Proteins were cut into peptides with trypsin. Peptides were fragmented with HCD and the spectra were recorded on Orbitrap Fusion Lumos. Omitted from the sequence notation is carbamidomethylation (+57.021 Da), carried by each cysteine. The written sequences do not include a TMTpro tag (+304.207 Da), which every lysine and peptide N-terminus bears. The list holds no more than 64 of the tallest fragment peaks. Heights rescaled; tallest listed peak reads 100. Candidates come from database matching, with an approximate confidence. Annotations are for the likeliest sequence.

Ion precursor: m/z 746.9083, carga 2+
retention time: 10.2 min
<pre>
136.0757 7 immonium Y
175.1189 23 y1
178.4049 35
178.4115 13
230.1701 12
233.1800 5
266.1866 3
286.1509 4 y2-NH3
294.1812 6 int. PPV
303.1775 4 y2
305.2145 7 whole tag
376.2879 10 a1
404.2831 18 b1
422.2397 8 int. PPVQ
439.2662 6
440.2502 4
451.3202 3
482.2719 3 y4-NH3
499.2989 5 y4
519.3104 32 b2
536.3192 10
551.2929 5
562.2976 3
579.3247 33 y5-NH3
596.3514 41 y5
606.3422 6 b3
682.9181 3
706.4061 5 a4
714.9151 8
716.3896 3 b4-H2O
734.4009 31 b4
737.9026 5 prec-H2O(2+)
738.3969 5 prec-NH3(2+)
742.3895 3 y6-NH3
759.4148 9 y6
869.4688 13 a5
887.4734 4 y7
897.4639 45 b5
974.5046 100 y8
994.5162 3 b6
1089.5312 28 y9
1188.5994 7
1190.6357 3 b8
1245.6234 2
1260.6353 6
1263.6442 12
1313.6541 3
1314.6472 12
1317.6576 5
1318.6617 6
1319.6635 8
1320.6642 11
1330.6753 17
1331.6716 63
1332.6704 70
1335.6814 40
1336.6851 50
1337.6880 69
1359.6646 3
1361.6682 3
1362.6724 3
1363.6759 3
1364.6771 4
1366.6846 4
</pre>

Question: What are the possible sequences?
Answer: VDSQYPPVQR (0.99)

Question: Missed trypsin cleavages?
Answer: No missed sites.